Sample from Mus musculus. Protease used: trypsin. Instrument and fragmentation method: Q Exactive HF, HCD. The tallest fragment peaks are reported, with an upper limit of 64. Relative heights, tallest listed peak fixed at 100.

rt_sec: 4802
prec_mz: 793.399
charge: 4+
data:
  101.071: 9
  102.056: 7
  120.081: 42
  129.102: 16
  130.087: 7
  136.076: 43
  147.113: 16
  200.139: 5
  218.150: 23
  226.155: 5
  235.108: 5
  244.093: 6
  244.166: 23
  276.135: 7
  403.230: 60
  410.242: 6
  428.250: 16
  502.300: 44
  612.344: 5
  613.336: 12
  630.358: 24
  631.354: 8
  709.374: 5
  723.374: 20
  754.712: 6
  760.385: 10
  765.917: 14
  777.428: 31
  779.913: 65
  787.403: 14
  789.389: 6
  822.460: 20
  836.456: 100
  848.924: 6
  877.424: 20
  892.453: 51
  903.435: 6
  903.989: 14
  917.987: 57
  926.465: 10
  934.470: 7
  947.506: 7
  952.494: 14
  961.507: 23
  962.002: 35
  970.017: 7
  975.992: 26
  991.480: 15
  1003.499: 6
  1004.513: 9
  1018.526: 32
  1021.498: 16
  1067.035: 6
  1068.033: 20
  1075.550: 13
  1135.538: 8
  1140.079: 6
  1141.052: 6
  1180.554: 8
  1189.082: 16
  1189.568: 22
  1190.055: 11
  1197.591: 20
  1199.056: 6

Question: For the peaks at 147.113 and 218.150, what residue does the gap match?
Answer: The gap is 71.037, which matches alanine (A), residue mass 71.037.

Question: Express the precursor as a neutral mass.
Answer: The m/z less the proton mass (1.00728), all multiplied by 4, is 3169.567 Da.

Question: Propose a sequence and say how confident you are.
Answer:
1) GICFIRTSRPENAIIYSNNEDFQVGQAK, 99%

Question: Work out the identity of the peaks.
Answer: immonium Q (101.071); immonium E (102.056); immonium F (120.081); y1-H2O+ (129.102); y1-NH3+ (130.087); immonium Y (136.076); y1+ (147.113); y2-H2O+ (200.139); y2+ (218.150); int. EN (244.093); int. FQ (276.135); y4+ (403.230); y5+ (502.300); y6-NH3+ (613.336); y6+ (630.358); b13++ (723.374); b20+++ (760.385); y7+ (777.428); b14++ (779.913); b15++ (836.456); y8+ (892.453); b16++ (917.987); b17-H2O++ (952.494); b17++ (961.507); b17++ isotope (962.002); b18++ (1018.526); y9+ (1021.498); b19-NH3++ (1067.035); b19++ (1075.550); y10+ (1135.538); b20++ (1140.079); b21++ (1197.591)

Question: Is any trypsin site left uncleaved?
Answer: The count is 1, after R6.

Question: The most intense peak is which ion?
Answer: Peak m/z 836.456 -> b15++: the first 15 residues (GICFIRTSRPENAII), charge 2+.

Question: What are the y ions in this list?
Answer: y1, y2, y4, y5, y6, y7, y8, y9 and y10.

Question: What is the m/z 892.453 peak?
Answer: m/z 892.453: y8+, the last 8 residues (DFQVGQAK), charge 1+.